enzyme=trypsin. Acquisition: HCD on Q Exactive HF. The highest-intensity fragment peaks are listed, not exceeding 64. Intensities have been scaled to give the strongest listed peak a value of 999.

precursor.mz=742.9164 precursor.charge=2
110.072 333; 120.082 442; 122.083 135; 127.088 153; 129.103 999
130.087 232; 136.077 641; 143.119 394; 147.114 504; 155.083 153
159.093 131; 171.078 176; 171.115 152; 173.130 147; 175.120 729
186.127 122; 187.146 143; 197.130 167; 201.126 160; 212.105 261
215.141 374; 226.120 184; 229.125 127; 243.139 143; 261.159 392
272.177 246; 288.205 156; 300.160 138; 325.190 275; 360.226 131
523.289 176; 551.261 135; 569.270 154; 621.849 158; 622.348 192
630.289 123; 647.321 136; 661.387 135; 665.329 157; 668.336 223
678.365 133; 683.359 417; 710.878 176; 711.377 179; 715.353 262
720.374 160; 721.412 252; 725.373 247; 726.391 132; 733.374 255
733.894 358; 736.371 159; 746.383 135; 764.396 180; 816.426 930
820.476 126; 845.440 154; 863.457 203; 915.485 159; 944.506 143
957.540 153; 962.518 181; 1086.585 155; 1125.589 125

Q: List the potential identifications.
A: Q(+0.98)IGVEHVVVYVNK - secure, 99%

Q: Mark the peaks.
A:
129.10  y1-H2O
136.08  imm(Y)
147.11  y1
261.16  y2
215.14  a2
733.89  precursor-H2O(2+)
110.07  imm(H)
721.41  y6
130.09  y1-NH3
863.46  b8
622.35  y5
962.52  b9
764.40  b7
523.29  y4
621.85  y11(2+)
665.33  b6
1086.59  y9
845.44  b8-H2O
957.54  y8
944.51  b9-H2O
243.14  b2
300.16  b3
647.32  b6-H2O
746.38  b7-H2O
360.23  y3
820.48  y7
1125.59  b10

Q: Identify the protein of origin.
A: Elongation factor Tu, mitochondrial (TUFM, P49411), residues 173 to 185.